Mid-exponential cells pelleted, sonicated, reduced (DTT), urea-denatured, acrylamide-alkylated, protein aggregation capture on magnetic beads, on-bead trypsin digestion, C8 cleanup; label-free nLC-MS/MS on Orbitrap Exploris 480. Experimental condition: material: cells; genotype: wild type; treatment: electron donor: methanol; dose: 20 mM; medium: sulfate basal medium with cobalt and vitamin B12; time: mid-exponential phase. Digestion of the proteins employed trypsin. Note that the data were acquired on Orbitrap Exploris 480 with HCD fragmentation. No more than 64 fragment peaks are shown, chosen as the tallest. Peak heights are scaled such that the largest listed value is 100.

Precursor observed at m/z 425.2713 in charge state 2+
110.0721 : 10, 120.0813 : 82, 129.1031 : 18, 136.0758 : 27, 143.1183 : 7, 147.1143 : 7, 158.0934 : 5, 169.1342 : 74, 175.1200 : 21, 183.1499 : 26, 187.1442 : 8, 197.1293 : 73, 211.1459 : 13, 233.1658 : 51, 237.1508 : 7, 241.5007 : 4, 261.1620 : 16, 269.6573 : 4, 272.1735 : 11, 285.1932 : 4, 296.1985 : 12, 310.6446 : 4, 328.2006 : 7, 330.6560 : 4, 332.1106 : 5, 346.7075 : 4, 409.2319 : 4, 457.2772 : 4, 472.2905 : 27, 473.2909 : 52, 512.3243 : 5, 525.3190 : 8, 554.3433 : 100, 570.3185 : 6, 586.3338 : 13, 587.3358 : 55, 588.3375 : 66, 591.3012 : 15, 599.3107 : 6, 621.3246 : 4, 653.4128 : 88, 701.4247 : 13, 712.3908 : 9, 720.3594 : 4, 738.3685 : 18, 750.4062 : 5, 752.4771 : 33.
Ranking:
#1 PVVPRPGK: 95%
Intensity explained: 39%
Bonds covered: 4 of 7
Neutral mass: 848.528 Da
Order not shown by the fragments: P4-G7
Interpreted peaks:
129.1031,y1-H2O
147.1143,y1
169.1342,a2
197.1293,b2
296.1985,b3
554.3433,y5
653.4128,y6
752.4771,y7